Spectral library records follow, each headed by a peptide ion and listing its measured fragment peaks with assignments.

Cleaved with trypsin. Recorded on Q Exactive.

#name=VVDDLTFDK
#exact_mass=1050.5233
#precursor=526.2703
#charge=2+
102.054,0.124
104.053,0.061
110.072,0.139
112.088,0.073
120.081,0.349 "F immonium"
126.055,0.029
126.244,0.027
129.066,0.040
129.102,0.437 "y1-H2O"
130.086,0.166 "y1-NH3"
136.076,0.178
143.118,0.059
147.113,0.305 "y1"
160.094,0.030
164.163,0.036
171.149,1.000 "a2"
172.116,0.048
175.119,0.059
187.107,0.041
196.145,0.057
197.129,0.125 "internal LT-H2O"
199.144,0.202 "b2"
200.139,0.012
201.123,0.052
214.155,0.040
215.139,0.180 "internal LT"
217.136,0.121
221.127,0.075 "internal TF-CO"
224.212,0.029
226.119,0.069
231.061,0.073 "internal DD"
244.132,0.035 "y2-H2O"
249.125,0.034 "internal TF"
260.198,0.037
262.140,0.330 "y2"
317.174,0.051
330.128,0.146 "internal VDD"
344.146,0.122 "internal DDL"
364.150,0.036 "internal TFD"
409.209,0.294 "y3"
427.180,0.184
428.717,0.053
445.193,0.234 "internal DDLT"
471.668,0.035
510.255,0.236 "y4"
546.258,0.055
623.341,0.198 "y5"
738.363,0.053 "y6"
853.387,0.371 "y7"
952.458,0.078 "y8"
981.954,0.055
Assignment confidence: 99%

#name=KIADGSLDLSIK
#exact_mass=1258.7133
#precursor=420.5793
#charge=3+
110.072,0.194
114.092,0.134
120.081,0.204
127.087,0.020
129.103,0.333 "y1-H2O"
130.065,0.023
130.087,0.291 "y1-NH3"
136.076,0.117
138.055,0.155
141.102,0.023
147.113,0.360 "y1"
149.023,0.021
155.082,0.040
155.118,0.031
157.133,0.028
158.093,0.021
159.113,1.000
167.093,0.033
173.129,0.130
175.119,0.061
185.128,0.026
187.108,0.104
195.087,0.049
197.165,0.028
201.124,0.108
229.119,0.056
253.093,0.039
260.197,0.163 "y2"
272.124,0.021
298.140,0.054 "internal SLD-H2O"
310.115,0.034
316.151,0.053 "internal SLD"
317.180,0.052
322.188,0.034
347.229,0.088 "y3"
353.670,0.036
357.249,0.047
371.203,0.030
389.188,0.035
397.147,0.067
411.225,0.037 "b4-NH3"
460.312,0.045 "y4"
464.287,0.063
485.246,0.029
496.213,0.032
508.270,0.093
510.231,0.033
544.308,0.022 "a6"
553.236,0.045
556.252,0.029
563.352,0.049
572.302,0.031 "b6"
575.341,0.169 "y5"
609.314,0.018
613.271,0.042
623.294,0.125
666.321,0.037
678.384,0.071
700.307,0.083
706.333,0.019
813.381,0.052
815.437,0.108
872.449,0.063
959.487,0.166
Assignment confidence: 99%